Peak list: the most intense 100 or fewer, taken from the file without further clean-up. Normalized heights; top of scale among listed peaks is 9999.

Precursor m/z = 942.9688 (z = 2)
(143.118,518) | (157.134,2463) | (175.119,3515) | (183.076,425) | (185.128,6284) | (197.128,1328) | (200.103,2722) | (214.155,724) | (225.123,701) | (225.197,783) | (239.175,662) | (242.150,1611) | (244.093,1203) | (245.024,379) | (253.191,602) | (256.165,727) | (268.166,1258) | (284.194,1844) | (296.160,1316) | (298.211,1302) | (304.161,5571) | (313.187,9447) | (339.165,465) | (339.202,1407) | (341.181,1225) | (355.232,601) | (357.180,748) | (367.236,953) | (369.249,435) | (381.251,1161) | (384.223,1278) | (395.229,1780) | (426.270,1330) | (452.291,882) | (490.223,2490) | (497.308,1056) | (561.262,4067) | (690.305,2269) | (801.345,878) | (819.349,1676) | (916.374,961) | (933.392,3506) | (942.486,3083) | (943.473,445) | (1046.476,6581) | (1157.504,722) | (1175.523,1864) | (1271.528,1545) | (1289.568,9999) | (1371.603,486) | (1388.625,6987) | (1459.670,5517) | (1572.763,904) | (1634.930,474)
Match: LAQLAVNELNEEAGEER, 0.99
Mods: none; Chemical formula: C78H129N23O31; Calculated mass: 1883.9225 Da; Precursor error: +0.3 ppm; Intensity explained: 78%; Backbone bonds with an ion: 14 of 16; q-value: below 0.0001; From protein: NH(3)-dependent NAD(+) synthetase (nadE, A0A0B6ANL5); Neutral mass: 1883.923 Da
Fragment assignments:
ion	m/z
a2	157.134
y1	175.119
b2	185.128
int. AQ	200.103
int. QL-CO	214.155
int. QL	242.150
int. NE	244.093
b3-NH3	296.160
y2	304.161
b3	313.187
int. NEL-H2O	339.165
int. NEL	357.180
int. AQLA	384.223
b4	426.270
y4	490.223
b5	497.308
y5	561.262
y6	690.305
y7-H2O	801.345
y7	819.349
y8-NH3	916.374
y8	933.392
y9	1046.476
y10-H2O	1157.504
y10	1175.523
y11	1289.568
y12-NH3	1371.603
y12	1388.625
y13	1459.670
y14	1572.763

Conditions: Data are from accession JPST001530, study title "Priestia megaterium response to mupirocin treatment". The sample was prepared from Priestia megaterium NBRC 15308 = ATCC 14581. Conditions of this sample: strain: NBRC 15308 (ATCC 14581). Protein digestion was performed with trypsin. Spectra were acquired on Q Exactive.